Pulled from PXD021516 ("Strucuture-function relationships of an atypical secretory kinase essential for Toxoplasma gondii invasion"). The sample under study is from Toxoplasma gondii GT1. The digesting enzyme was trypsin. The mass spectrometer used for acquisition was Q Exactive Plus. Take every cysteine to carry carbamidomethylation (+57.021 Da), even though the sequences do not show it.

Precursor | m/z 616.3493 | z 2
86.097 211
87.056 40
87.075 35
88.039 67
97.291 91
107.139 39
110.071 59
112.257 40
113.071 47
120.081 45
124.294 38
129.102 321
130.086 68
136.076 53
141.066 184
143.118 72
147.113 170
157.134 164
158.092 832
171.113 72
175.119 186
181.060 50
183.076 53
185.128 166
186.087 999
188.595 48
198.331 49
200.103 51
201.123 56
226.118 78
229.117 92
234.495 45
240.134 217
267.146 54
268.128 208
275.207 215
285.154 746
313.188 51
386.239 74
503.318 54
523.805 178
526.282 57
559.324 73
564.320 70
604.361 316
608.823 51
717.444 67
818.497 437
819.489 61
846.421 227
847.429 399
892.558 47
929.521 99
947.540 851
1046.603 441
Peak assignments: y1 at 147.113, y2 at 275.207, y4 at 503.318, y5 at 604.361, y6 at 717.444, y7 at 818.497, y8 at 947.540, y9 at 1046.603, y9^2+ at 523.805, y10^2+ at 559.324, b2 at 186.087, b3 at 285.154, y1-H2O at 129.102, y1-NH3 at 130.086, y3-H2O at 386.239, y8-H2O at 929.521, b3-H2O at 267.146, b3-NH3 at 268.128, a1 at 87.056, a2 at 158.092, internal AV-CO at 143.118, internal AV at 171.113, internal TV at 201.123, internal VE at 229.117, immonium L/I at 86.097
Candidate: NAVETITVEKK, 0.99
Mods: none | Calculated monoisotopic mass: 1230.6820 Da | Precursor error: +1.7 ppm | Explained intensity: 71% | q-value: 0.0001 | Organism: Toxoplasma gondii | Stretches of unproven order: V8-E9